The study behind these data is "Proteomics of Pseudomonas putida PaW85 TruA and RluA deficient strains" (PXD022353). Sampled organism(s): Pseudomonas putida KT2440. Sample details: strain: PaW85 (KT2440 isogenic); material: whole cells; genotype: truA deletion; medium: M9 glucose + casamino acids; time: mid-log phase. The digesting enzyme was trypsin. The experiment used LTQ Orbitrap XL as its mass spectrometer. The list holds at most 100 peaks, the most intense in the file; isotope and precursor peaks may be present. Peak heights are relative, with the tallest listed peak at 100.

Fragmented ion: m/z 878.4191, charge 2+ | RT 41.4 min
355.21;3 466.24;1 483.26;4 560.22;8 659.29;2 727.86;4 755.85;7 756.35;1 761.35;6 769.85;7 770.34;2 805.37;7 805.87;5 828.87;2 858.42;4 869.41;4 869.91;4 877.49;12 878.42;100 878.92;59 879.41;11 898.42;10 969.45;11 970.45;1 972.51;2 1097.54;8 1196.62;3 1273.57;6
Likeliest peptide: VSDEEVKAHYDQHAK
Reliability: 0.99
Other possibilities: n/a
Calculated mass: 1754.8224 Da
Intensity explained: 92%
Bond coverage: 11 of 14
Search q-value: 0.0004
Precursor neutral mass: 1754.824 Da
Order not fixed by the main ion series: S2-D3, Y10-D11
Assignments:
| m/z | ion |
|---|---|
| 355.21 | y3 |
| 466.24 | y4-NH3 |
| 483.26 | y4 |
| 560.22 | b5 |
| 659.29 | b6 |
| 727.86 | y12++ |
| 761.35 | y6 |
| 769.85 | b13++ |
| 770.34 | b13++ iso1 |
| 805.37 | b14++ |
| 805.87 | b14++ iso1 |
| 828.87 | y14++ |
| 858.42 | b8 |
| 869.41 | precursor-H2O++ |
| 869.91 | precursor-H2O++ iso1 |
| 878.42 | precursor++ |
| 878.92 | precursor++ iso1 |
| 879.41 | precursor++ iso2 |
| 898.42 | y7 |
| 969.45 | y8 |
| 970.45 | y8 iso1 |
| 1097.54 | y9 |
| 1196.62 | y10 |
| 1273.57 | b11 |